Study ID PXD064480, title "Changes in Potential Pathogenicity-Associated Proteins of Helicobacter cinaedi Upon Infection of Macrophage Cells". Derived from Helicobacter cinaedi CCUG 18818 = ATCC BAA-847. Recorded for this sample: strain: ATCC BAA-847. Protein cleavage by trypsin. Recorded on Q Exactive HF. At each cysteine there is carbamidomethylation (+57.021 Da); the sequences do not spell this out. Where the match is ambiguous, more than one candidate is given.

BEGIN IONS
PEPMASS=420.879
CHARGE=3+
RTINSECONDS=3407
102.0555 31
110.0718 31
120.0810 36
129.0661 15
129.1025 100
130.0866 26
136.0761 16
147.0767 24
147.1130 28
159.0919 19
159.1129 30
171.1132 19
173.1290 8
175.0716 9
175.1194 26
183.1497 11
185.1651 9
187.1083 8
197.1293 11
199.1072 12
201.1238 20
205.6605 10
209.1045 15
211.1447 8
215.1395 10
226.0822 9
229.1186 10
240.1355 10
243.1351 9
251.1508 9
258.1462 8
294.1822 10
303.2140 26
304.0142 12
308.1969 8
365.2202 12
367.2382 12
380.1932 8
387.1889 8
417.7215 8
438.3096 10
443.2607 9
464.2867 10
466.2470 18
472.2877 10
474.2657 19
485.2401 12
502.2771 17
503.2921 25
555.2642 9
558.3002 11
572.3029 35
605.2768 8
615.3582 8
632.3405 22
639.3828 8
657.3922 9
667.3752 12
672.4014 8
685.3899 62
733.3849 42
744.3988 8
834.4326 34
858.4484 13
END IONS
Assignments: 102.0555 (imm. E), 110.0718 (imm. H), 120.0810 (imm. F), 129.1025 (y1-H2O), 130.0866 (y1-NH3), 147.0767 (a2), 147.1130 (y1), 175.0716 (b2), 294.1822 (y2), 365.2202 (y3), 380.1932 (int(ELH)), 485.2401 (y8-H2O^2), 502.2771 (y4), 615.3582 (y5), 744.3988 (y6), 858.4484 (y7)
Plausible peptides: {"SSVENELHAFK": "99%"}
Modified residues: none | Formula: C55H85N15O19 | Calculated monoisotopic mass: 1259.6146 Da | Intensity explained: 34% | Measured neutral mass: 1259.615 Da